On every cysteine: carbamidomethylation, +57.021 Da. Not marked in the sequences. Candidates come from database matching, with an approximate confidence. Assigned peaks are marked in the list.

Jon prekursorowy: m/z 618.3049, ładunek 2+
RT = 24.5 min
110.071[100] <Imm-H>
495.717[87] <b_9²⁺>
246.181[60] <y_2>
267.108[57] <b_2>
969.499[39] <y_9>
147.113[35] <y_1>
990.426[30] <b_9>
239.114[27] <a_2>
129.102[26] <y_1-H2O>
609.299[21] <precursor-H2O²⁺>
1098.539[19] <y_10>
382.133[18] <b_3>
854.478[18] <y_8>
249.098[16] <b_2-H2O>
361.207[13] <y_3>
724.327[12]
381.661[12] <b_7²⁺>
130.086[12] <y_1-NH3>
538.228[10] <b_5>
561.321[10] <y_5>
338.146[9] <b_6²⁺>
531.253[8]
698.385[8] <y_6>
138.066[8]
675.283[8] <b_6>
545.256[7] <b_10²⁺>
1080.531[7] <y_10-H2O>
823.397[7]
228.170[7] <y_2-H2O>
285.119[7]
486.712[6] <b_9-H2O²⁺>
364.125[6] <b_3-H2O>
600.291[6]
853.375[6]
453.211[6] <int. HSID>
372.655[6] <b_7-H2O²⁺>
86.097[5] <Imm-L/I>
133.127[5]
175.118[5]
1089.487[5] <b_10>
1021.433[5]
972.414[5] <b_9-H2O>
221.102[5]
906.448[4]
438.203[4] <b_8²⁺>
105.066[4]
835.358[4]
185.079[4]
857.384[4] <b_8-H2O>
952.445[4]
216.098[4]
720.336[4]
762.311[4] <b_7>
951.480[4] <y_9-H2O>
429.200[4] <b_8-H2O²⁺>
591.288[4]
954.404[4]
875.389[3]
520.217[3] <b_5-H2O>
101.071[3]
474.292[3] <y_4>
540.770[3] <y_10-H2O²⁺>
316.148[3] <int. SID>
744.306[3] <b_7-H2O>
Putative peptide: HEN(+0.98)GVHSIDVK
Est. probability: 0.99
Elemental formula: C52H82N16O19; Precursor mass error: +0.8 ppm; Intensity explained: 86%; Organism: Homo sapiens; Measured neutral mass: 1234.595 Da; Order taken from the database: G4-V5

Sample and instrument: The sample under study is from Homo sapiens. Conditions of this sample: strain: HCA2-hTert; material: primary fibroblasts; genotype: ATG5 knockout; treatment: heavy SILAC labeling (13C6 Arg, 13C6 Lys); time: 4 days of labeling; medium: SILAC MEM with 15% dialyzed FBS; setting: confluent quiescent culture; fraction: 2. Frag. method: HCD.